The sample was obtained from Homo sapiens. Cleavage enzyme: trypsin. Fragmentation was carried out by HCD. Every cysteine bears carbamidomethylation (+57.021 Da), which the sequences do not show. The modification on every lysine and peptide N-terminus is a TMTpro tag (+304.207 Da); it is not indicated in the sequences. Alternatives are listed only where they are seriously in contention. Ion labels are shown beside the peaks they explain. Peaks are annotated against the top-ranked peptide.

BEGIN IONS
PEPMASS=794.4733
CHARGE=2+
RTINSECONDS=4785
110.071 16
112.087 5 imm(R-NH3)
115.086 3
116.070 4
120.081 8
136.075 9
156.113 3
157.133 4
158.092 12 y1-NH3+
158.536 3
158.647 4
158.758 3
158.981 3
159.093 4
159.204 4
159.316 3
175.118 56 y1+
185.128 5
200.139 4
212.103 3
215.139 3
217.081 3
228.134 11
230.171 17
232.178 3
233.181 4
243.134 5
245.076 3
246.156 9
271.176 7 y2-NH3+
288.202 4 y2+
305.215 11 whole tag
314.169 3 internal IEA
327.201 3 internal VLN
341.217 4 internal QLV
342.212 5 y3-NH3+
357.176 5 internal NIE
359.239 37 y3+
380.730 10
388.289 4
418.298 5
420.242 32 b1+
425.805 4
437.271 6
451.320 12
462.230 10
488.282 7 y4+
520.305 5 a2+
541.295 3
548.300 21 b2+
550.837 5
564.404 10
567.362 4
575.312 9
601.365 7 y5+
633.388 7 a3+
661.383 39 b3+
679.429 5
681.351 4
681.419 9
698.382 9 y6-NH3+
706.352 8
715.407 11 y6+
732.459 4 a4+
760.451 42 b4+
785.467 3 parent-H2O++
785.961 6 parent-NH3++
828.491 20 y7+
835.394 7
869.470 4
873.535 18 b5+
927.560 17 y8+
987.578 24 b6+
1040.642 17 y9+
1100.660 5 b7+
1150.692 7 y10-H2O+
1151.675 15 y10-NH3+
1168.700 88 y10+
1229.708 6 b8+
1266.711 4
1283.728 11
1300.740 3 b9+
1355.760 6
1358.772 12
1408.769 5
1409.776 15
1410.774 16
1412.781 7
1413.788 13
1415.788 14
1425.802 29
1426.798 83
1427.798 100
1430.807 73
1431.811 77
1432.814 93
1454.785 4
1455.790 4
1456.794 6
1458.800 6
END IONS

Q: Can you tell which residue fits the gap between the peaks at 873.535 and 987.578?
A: They sit 114.043 apart, and that matches asparagine (N) (residue mass 114.043).

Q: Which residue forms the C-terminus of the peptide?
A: Arginine (R).

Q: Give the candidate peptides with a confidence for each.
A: DQLVLNIEALR
Conf.: secure
Other possibilities: none